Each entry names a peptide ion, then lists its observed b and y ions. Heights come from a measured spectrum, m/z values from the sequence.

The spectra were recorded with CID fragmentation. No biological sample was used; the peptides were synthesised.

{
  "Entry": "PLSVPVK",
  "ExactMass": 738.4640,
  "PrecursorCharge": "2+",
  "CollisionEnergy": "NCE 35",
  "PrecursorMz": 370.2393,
  "ms2": [[147.113, 700, "y1"], [211.144, 2400, "b2"], [298.176, 400, "b3"], [321.713, 100, "y6^2"], [343.234, 1500, "y3"], [397.245, 400, "b4"], [442.302, 300, "y4"], [494.297, 200, "b5"], [529.334, 9999, "y5"], [593.366, 300, "b6"], [642.419, 2099, "y6"]]
}

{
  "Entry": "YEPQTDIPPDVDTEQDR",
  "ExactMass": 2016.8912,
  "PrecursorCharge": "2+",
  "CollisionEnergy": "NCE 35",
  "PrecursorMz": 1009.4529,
  "ms2": [[537.739, 100, "y9^2"], [648.295, 300, "y5"], [734.299, 300, "b6"], [763.322, 300, "y6"], [847.383, 4099, "b7"], [862.390, 400, "y7"], [863.400, 7099, "y15^2"], [944.436, 200, "b8"], [977.417, 500, "y8"], [1074.470, 300, "y9"], [1156.516, 100, "b10"], [1171.523, 9999, "y10"], [1255.584, 200, "b11"], [1284.607, 900, "y11"], [1370.611, 100, "b12"], [1399.634, 200, "y12"], [1500.681, 400, "y13"]]
}

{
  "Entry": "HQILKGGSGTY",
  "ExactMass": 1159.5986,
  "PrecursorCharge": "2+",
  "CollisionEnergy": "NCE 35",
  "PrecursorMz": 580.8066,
  "ms2": [[182.081, 300, "y1"], [266.125, 3798, "b2"], [283.129, 400, "y2"], [340.150, 100, "y3"], [379.209, 1899, "b3"], [411.235, 100, "b8^2"], [427.182, 100, "y4"], [439.746, 100, "b9^2"], [490.270, 1999, "b10^2"], [492.293, 1999, "b4"], [512.277, 800, "y10^2"], [541.225, 1100, "y6"], [620.388, 900, "b5"], [669.320, 1899, "y7"], [677.409, 200, "b6"], [734.431, 400, "b7"], [782.404, 4199, "y8"], [821.463, 300, "b8"], [878.484, 700, "b9"], [895.488, 9999, "y9"], [979.532, 300, "b10"], [1023.547, 2800, "y10"]]
}